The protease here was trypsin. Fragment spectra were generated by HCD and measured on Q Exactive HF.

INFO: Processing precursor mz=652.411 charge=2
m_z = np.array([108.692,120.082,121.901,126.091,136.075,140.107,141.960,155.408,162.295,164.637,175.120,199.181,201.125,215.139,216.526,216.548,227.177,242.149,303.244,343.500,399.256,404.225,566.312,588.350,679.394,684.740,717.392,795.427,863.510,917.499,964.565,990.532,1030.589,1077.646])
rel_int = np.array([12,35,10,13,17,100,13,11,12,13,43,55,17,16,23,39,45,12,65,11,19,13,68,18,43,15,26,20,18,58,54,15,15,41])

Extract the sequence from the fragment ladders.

The precursor ion at m/z 652.411 carries charge 2+, so its neutral mass is 1302.807 Da.

Beginning at water plus a proton (19.018), read the y ions from the C-terminus:
y1 175.120: +156.102 = R
y 566.312: +391.192 = residues left unassigned
y 679.394: +113.082 = L/I
y 863.510: +184.116 = possibly A + L/I
y 964.565: +101.055 = T
y 1077.646: +113.081 = L/I
Delta (MH+ - last y): 226.17 = perhaps L/I + L/I

So far the sequence reads <gap 226.17>LT<gap 184.116>L<gap 391.192>R, with masses in place of the unread parts. Mass does not tell L from I, so L stands for either.

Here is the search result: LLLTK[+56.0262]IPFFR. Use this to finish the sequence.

LL accounts for the 226.17 gap (calc. 226.168).
K[+56.0262] accounts for the 184.116 gap (calc. 184.121).
PFF accounts for the 391.192 gap (calc. 391.190).
Calculated mass 1302.806 Da; observed 1302.807 Da.

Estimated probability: 0.90
Identified fragments:
175.120 → y1 +R
566.312 → y4 +PFF
679.394 → y5 +I
863.510 → y6 +K[+56.0262]
964.565 → y7 +T
1077.646 → y8 +L
227.177 → b2 +LL
199.181 → a2
215.139 → internal LT
120.082 → imm F